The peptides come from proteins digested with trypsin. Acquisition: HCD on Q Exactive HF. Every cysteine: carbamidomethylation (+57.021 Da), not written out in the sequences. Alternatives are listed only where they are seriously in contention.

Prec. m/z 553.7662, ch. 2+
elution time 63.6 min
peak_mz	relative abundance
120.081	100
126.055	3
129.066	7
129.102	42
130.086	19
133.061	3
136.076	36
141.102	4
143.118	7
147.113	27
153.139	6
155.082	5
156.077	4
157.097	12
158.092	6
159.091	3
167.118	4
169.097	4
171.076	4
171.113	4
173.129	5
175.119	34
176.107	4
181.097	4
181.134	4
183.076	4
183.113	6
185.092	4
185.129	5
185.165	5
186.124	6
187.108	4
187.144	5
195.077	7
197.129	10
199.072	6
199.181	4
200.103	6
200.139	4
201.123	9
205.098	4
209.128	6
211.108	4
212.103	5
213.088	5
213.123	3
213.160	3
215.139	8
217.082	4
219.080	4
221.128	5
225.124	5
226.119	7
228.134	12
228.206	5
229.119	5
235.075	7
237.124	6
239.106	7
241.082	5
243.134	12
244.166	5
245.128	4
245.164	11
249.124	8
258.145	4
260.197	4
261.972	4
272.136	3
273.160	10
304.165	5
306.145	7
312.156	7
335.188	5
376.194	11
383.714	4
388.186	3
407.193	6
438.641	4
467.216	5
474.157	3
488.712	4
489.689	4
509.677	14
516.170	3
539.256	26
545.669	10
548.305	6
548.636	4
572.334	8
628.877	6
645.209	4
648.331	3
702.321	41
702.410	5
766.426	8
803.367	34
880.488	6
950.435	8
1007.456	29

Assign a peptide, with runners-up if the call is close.
* VGFTYYSNR | 0.99

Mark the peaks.
175.12 (y1), 376.19 (y3), 539.26 (y4), 702.32 (y5), 803.37 (y6), 950.44 (y7), 1007.46 (y8), 157.10 (b2), 304.17 (b3), 158.09 (y1-NH3), 272.14 (y2-NH3), 129.10 (a2), 205.10 (GF internal), 221.13 (FT-CO internal), 249.12 (FT internal), 306.15 (GFT internal), 120.08 (Imm-F), 136.08 (Imm-Y)

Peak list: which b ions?
b2 and b3.

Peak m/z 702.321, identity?
The ion y5 accounts for m/z 702.321: the last 5 residues (YYSNR), charge 1+.

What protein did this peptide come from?
Rho-associated protein kinase 1 (ROCK1, Q13464), residues 395 to 403.

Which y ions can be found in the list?
y1, y3, y4, y5, y6, y7 and y8.